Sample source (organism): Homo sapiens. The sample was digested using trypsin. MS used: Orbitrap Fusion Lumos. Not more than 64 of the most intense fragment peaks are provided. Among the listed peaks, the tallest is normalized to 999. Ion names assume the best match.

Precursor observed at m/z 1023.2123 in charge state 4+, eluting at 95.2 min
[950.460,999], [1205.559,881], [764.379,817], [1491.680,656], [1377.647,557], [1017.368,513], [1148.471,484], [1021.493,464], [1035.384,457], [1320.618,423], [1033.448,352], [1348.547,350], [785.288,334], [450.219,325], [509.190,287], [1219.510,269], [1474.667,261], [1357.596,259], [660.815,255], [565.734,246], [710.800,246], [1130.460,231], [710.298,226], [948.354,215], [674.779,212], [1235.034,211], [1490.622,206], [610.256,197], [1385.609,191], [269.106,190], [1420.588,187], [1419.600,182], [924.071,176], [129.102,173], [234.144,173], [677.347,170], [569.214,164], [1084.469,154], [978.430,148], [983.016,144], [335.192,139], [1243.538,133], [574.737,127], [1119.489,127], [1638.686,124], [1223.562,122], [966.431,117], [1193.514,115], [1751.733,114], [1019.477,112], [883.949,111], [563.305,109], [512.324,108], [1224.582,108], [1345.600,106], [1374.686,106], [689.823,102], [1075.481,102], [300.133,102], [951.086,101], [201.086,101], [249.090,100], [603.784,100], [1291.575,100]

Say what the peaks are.
y1-H2O+ (129.102), AE internal (201.086), y2+ (234.144), M(ox)T internal (249.090), b2+ (269.106), PW(ox) internal (300.133), y3+ (335.192), y4+ (450.219), b9-H2O++ (509.190), y5+ (563.305), b10-H2O++ (565.734), b5+ (569.214), b10++ (574.737), b11++ (610.256), y11++ (660.815), b12++ (674.779), y6+ (677.347), b13++ (710.298), b13++ isotope (710.800), y7+ (764.379), b7+ (785.288), b26+++ (924.071), b8+ (948.354), y8+ (950.460), b9-H2O+ (1017.368), y9+ (1021.493), b19++ (1033.448), b9+ (1035.384), b21++ (1119.489), b10-H2O+ (1130.460), b10+ (1148.471), y10-H2O+ (1205.559), b11+ (1219.510), y10+ (1223.562), b23-NH3++ (1235.034), b23++ (1243.538), b24-NH3++ (1291.575), y11+ (1320.618), b12+ (1348.547), y12+ (1377.647), b26++ (1385.609), b13+ (1419.600), y13-NH3+ (1474.667), b14+ (1490.622), y13+ (1491.680), b16+ (1751.733)

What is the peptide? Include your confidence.
HMNADTDYSIAEAAFNKGETAM(ox)TINGPW(ox)AWSNIDTSK
Confidence in the match: highly likely
Not ruled out: HMNADTDYSIAEAAFNKGETAM(ox)TINGP(ox)WAWSNIDTSK - less likely
Same sequence; the site is what is uncertain.

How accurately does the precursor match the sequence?
The calculated value is m/z 1023.2112, and the resulting error is +1.1 ppm.

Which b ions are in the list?
b2, b5, b7, b8, b9, b10, b11, b12, b13, b14, b16, b19, b21, b23 and b26.